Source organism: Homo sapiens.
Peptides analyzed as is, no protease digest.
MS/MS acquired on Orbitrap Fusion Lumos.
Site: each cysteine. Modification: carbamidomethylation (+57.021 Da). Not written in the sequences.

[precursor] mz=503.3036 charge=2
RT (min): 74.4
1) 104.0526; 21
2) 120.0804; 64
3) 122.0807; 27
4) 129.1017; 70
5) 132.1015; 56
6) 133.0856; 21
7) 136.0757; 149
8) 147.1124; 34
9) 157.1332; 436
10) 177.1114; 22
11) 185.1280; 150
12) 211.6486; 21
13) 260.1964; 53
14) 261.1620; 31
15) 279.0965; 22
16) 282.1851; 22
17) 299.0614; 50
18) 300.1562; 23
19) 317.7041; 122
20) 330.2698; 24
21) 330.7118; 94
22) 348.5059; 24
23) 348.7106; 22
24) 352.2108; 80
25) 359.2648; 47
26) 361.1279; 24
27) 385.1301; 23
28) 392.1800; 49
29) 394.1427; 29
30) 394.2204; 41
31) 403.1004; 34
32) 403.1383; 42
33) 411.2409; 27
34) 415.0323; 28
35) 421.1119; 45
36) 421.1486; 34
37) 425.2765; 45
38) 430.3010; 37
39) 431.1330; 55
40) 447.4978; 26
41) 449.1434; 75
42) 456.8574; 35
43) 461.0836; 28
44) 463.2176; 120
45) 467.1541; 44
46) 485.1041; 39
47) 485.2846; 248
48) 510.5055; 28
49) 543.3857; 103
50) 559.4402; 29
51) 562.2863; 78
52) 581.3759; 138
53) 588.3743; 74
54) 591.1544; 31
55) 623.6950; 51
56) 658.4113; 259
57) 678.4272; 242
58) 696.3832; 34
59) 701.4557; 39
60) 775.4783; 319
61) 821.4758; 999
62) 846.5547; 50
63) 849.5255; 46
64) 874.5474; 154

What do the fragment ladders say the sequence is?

A neutral mass of 1004.593 Da follows from the precursor at m/z 503.3036 with charge 2+.

y ladder, read from the C-terminal end, beginning with water plus a proton (19.018):
y1 147.1124: +128.0946 = K
y2 260.1964: +113.0840 = L/I
y3 359.2648: +99.0684 = V
y4 430.3010: +71.0362 = A
y5 543.3857: +113.0847 = L/I
y6 658.4113: +115.0256 = D
y7 821.4758: +163.0645 = Y
Last y -> MH+ (whole peptide): 184.12 = a gap (could be A + L/I, in either order)

Stepping through the b ions from the N-terminus, beginning from a proton (1.007):
b2 185.1280: +184.1207 = a gap (could be A + L/I, in either order)
b4 463.2176: +278.0896 = a gap (could be D + Y, or F + M, or M + M(+15.99), in either order)

That gives [184.1207]YDLAVLK; these steps do not settle the rest. Mass does not tell L from I, so L stands for either.

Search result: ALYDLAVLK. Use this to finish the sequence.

AL accounts for the 184.1207 gap (calc. 184.121).
The peptide's calculated mass is 1004.591 Da.

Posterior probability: 99%
Labelled peaks:
147.1124,y1
260.1964,y2
359.2648,y3
430.3010,y4
543.3857,y5
658.4113,y6
821.4758,y7
411.2409,y7²⁺
185.1280,b2
463.2176,b4
129.1017,y1-H2O
157.1332,a2
279.0965,YD internal
300.1562,DLA internal
392.1800,LYD internal
136.0757,imm Y